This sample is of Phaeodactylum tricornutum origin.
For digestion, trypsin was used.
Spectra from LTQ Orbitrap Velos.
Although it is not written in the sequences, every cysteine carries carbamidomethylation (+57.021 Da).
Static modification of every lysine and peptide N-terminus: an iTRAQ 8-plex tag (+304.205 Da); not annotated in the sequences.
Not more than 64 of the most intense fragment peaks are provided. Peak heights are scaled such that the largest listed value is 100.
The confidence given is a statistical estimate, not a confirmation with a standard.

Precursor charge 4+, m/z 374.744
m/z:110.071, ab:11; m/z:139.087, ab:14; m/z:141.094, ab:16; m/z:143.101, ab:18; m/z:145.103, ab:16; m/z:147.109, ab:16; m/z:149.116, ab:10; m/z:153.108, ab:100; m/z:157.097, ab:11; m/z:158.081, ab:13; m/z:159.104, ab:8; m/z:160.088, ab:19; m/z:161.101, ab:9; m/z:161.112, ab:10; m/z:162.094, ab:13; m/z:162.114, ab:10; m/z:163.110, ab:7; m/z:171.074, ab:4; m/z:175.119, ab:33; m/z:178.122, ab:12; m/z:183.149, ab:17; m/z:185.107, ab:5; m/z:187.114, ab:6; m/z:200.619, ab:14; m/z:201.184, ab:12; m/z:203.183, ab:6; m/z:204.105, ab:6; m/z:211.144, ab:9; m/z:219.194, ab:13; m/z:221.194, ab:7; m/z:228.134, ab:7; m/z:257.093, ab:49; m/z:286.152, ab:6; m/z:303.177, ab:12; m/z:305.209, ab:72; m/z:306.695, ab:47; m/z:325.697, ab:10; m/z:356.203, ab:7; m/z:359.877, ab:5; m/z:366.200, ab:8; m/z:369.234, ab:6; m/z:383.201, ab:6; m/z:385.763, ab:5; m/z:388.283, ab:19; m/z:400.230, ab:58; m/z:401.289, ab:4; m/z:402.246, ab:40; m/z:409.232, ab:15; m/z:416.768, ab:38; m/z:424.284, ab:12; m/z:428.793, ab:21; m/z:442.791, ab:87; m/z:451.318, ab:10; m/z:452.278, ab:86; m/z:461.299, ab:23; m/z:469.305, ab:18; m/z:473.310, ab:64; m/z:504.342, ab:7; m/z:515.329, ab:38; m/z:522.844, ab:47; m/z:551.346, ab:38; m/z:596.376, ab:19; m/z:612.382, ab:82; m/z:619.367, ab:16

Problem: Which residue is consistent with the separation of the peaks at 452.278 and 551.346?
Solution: Gap of 99.068 observed, consistent with residue mass 99.068 for valine (V).

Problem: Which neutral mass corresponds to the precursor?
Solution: Computed: 1494.947 Da. Method: (m/z − 1.00728) × 4.

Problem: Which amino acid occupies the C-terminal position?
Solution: The residue is arginine (R).

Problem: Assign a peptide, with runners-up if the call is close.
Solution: {"FVLKPQR": 0.99}

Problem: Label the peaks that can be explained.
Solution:
452.278	b1
473.310	y5++
400.230	y3
522.844	y6++
551.346	b2
416.768	y4++
175.119	y1
200.619	y3++
303.177	y2
424.284	a1
286.152	y2-NH3
383.201	y3-NH3

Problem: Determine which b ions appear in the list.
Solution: b1 and b2.

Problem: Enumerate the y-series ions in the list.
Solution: y1, y2, y3, y4, y5 and y6.